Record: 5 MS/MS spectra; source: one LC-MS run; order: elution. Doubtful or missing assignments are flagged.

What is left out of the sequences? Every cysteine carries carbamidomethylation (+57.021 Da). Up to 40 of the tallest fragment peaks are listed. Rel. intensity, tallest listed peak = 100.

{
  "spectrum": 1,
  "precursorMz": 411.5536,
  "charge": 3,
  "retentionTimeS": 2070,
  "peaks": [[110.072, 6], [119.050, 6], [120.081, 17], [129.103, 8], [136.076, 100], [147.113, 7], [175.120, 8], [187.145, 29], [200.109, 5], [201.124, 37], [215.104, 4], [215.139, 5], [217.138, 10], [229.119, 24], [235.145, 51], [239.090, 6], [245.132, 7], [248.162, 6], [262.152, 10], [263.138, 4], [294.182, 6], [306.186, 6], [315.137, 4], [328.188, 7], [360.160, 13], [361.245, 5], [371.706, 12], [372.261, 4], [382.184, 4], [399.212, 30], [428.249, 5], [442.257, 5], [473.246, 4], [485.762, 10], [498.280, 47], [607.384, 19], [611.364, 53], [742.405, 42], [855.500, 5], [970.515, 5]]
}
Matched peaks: imm H (110.072), imm Y (136.076), y1 (175.120), y3^2 (200.109), DL-28 internal (201.124), VD internal (215.104), DL internal (229.119), a2 (235.145), b2-18 (245.132), y2 (262.152), b2 (263.138), y5^2 (306.186), VDL internal (328.188), b3-18 (360.160), y6^2 (371.706), y3-17 (382.184), y3 (399.212), y7^2 (428.249), b4-18 (473.246), y8^2 (485.762), y4 (498.280), y5 (611.364), y6 (742.405), y8 (970.515)
Proposed sequence: YVDLMLVHSR (very high)
PTMs: none
Formula: C55H89N15O15S
Monoisotopic mass: 1231.6383 Da

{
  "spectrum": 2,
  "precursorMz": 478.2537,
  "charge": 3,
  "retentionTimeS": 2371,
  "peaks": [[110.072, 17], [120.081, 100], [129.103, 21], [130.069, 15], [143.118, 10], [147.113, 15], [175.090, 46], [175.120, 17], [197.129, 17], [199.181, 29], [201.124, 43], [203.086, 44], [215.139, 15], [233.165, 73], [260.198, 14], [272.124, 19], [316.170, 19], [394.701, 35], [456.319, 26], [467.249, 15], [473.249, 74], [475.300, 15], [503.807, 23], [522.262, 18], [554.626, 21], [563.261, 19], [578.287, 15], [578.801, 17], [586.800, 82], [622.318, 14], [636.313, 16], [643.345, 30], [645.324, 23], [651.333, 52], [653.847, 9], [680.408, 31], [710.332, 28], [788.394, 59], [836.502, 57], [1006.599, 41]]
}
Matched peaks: imm H (110.072), imm F (120.081), y1 (175.120), a2 (233.165), GDV internal (272.124), y7^2 (394.701), y11-17^2 (578.287), y11^2 (586.800), y12^2 (643.345), y6 (651.333), y7 (788.394)
Proposed sequence: FIGDVIHNAGPHR (high)
PTMs: none
Formula: C64H97N21O17
Monoisotopic mass: 1431.7371 Da

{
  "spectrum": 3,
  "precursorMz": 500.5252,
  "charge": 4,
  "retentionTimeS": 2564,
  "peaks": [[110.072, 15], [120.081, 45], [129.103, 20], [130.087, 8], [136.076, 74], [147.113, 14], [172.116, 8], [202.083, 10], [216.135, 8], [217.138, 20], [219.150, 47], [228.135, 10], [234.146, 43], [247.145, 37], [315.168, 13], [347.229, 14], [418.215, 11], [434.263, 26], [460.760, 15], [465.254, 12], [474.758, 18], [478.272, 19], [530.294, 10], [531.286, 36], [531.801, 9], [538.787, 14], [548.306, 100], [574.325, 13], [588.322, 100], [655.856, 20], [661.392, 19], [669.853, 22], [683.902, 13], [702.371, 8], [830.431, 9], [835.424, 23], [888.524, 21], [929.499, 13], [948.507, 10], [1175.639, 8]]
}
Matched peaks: imm H (110.072), imm F (120.081), y1-18 (129.103), y1-17 (130.087), imm Y (136.076), y1 (147.113), NS internal (202.083), y2-18 (216.135), a2 (219.150), LN internal (228.135), y2 (234.146), b2 (247.145), VNT internal (315.168), y3 (347.229), b7^2 (418.215), y4 (434.263), b8^2 (474.758), y5-18 (530.294), y5 (548.306), y10-17^2 (574.325), b10^2 (588.322), y6 (661.392), b11^2 (669.853), b7 (835.424), b8 (948.507), b10 (1175.639)
Proposed sequence: VFVNTHHILNYLNSLSK (very high)
PTMs: none
Formula: C92H143N25O25
Monoisotopic mass: 1998.0687 Da

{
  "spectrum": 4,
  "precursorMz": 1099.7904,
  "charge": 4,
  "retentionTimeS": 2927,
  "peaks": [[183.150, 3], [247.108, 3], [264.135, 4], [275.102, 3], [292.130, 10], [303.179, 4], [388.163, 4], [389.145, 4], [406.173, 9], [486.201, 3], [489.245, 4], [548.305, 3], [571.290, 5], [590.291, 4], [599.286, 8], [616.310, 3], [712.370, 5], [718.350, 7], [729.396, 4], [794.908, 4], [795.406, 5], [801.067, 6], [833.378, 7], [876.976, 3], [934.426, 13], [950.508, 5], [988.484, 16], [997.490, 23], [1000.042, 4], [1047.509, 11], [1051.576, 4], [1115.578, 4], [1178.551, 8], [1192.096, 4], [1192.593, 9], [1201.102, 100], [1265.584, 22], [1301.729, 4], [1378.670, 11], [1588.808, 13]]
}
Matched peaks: y5 (548.305), y21^3 (801.067), y15^2 (876.976), y16^2 (950.508), y17^2 (1000.042), y9 (1051.576), y21-18^2 (1192.096), y21-17^2 (1192.593), y21^2 (1201.102), y11 (1301.729)
Proposed sequence: (ac)-LRWVSTSCPDTEFVFKGDDDVFVNTHHILNYLNSLSK (low)

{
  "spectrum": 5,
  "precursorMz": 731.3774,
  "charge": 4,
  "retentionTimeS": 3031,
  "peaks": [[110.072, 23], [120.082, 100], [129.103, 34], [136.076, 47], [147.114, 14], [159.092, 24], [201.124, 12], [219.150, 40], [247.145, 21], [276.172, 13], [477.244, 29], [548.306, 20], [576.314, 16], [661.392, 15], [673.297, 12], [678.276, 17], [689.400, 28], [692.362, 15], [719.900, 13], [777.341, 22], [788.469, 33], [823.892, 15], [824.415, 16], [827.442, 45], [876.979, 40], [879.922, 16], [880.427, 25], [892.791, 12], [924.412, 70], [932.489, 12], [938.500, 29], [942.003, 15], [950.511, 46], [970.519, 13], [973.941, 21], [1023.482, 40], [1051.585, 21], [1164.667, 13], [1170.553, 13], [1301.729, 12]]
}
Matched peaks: imm H (110.072), imm F (120.082), y1-18 (129.103), imm Y (136.076), y1 (147.114), SL internal (201.124), a2 (219.150), b2 (247.145), FK internal (276.172), y5 (548.306), y6 (661.392), y12^2 (719.900), y14^2 (827.442), y15^2 (876.979), b15^2 (879.922), b15^2 M+1 (880.427), y23^3 (892.791), b8 (924.412), y8 (938.500), y16-17^2 (942.003), y16^2 (950.511), b9 (1023.482), y9 (1051.585), y10 (1164.667), b10 (1170.553), y11 (1301.729)
Proposed sequence: FVFKGDDDVFVNTHHILNYLNSLSK (very high)
PTMs: none
Formula: C135H200N34O39
Monoisotopic mass: 2921.4712 Da

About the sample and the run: Source species: Homo sapiens. Precursor fragmentation: HCD.